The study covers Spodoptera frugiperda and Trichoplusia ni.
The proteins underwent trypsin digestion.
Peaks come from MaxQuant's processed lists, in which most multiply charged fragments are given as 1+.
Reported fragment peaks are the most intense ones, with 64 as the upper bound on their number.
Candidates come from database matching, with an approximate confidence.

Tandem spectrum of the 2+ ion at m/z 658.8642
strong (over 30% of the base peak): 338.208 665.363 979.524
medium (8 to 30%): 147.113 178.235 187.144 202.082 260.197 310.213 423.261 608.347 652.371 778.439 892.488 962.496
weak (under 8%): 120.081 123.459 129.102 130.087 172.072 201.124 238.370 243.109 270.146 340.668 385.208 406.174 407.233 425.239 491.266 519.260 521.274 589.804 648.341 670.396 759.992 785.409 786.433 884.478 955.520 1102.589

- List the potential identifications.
  (pyro)-QLISNIGGQYLK
Confidence: 99%

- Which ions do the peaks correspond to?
  y1-H2O (129.10); y1-NH3 (130.09); y1 (147.11); int IS (201.12); int SN (202.08); int GGQ (243.11); y2 (260.20); a3 (310.21); b3 (338.21); int GGQY (406.17); b4-H2O (407.23); y3 (423.26); b4 (425.24); b5-H2O (521.27); y5 (608.35); y6-NH3 (648.34); b6 (652.37); y6 (665.36); y7 (778.44); y8 (892.49); y9-NH3 (962.50); y9 (979.52)

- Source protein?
  Mediator of RNA polymerase II transcription subunit 25 (LOC118277503, A0A9R0DG77, Spodoptera frugiperda), residues 398 to 409 (other genes whose proteins hold it: 2).

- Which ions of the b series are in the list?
  b3, b4 and b6.

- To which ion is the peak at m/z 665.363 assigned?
  m/z 665.363 is assigned as y6, that is, the last 6 residues (GGQYLK), charge 1+.